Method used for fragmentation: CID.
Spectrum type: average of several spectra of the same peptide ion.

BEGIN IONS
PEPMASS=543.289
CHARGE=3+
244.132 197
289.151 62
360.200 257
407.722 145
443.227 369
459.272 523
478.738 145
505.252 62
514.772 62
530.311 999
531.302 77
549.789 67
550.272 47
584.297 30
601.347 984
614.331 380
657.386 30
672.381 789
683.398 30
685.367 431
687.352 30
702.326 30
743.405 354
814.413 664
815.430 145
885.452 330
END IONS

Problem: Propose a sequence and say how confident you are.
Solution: LRDSAAAEAAAAAVANR
Confidence in the match: secure, 99%

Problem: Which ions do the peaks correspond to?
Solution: {"y3+": 360.200, "b8++": 407.722, "b9++": 443.227, "y4+": 459.272, "b10++": 478.738, "b11-H2O++": 505.252, "y5+": 530.311, "b12++": 549.789, "y6+": 601.347, "b6+": 614.331, "y7+": 672.381, "b7+": 685.367, "y8+": 743.405, "b8+": 814.413, "b8+ iso1": 815.430, "b9+": 885.452}

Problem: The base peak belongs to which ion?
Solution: You are looking at y5+ at m/z 530.311, which corresponds to the last 5 residues (AVANR), charge 1+.

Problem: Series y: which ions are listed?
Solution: y3, y4, y5, y6, y7 and y8.

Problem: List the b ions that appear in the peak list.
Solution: b6, b7, b8, b9, b10 and b12.